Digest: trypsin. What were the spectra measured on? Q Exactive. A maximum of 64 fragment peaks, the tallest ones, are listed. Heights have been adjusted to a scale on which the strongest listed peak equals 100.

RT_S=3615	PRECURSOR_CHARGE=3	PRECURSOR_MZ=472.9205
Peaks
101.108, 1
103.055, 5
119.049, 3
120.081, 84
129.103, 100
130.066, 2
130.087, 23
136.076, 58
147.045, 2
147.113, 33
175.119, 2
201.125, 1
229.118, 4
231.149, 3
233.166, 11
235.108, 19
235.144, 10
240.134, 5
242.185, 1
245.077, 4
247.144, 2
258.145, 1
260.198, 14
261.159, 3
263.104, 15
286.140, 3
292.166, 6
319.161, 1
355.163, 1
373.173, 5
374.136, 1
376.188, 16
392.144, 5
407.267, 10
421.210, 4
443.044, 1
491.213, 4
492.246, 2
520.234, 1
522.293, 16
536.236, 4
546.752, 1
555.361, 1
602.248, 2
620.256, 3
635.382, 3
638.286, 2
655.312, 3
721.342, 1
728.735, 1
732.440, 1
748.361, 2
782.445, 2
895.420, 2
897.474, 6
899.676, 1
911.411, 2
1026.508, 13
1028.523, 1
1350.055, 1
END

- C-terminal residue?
  The residue is lysine (K).

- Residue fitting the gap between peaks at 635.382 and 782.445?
  Subtraction gives 147.063, which matches the residue mass of phenylalanine (F) (147.068).

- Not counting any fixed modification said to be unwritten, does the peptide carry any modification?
  No.

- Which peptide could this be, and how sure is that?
  1. VYKEDFLDFIK	99%

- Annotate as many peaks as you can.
    147.113 y1
  260.198 y2
  407.267 y3
  522.293 y4
  635.382 y5
  782.445 y6
  897.474 y7
  1026.508 y8
  129.103 y1-H2O
  130.087 y1-NH3
  242.185 y2-H2O
  235.144 a2
  201.125 internal-LD-CO
  229.118 internal-LD
  233.166 internal-FL-CO
  235.108 internal-DF-CO
  240.134 internal-KE-H2O
  245.077 internal-ED
  258.145 internal-KE
  261.159 internal-FL
  263.104 internal-DF
  292.166 internal-YK
  355.163 internal-KED-H2O
  373.173 internal-KED
  374.136 internal-EDF-H2O
  376.188 internal-DFL
  392.144 internal-EDF
  421.210 internal-YKE
  491.213 internal-DFLD
  536.236 internal-YKED
  101.108 immonium K
  120.081 immonium F
  136.076 immonium Y